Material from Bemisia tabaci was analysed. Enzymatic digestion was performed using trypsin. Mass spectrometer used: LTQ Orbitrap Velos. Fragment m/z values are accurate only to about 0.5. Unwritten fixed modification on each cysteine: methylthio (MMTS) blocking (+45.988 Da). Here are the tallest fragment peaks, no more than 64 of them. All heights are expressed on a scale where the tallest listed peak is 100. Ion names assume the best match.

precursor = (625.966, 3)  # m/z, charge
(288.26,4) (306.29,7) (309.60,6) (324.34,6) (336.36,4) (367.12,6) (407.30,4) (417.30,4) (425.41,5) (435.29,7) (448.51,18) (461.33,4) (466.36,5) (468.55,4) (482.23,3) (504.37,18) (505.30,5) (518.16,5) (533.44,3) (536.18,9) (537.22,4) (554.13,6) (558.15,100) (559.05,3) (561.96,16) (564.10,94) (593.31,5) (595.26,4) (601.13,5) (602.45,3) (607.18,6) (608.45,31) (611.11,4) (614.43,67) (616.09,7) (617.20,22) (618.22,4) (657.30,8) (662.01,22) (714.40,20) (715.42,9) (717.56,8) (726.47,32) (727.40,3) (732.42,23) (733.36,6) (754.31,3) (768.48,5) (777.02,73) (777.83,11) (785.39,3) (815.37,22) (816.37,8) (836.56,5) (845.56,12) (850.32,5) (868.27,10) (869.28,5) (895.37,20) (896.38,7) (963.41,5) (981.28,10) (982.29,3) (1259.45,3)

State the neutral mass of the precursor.
Result 1874.876 Da; calc: (m/z − 1.00728) × 3.

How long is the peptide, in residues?
It contains 17 residues.

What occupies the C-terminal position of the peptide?
Arginine, R.

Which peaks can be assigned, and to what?
417.30 y3; 448.51 y7^2; 504.37 y4; 505.30 y4+i; 533.44 y9^2; 536.18 b5-H2O; 537.22 b5-H2O+i; 554.13 b5; 558.15 y15-H2O^3; 561.96 y10^2; 564.10 y15^3; 617.20 y5; 618.22 y5+i; 662.01 y12^2; 714.40 y6-H2O; 715.42 y6-H2O+i; 717.56 y13-H2O^2; 726.47 y13^2; 732.42 y6; 733.36 y6+i; 754.31 b7; 777.02 y14^2; 845.56 y15^2; 868.27 b9; 869.28 b9+i; 895.37 y7; 896.38 y7+i; 981.28 b10; 982.29 b10+i; 1259.45 b12

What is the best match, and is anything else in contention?
GEHTEAEGGIYDISNKR
Certainty: 99%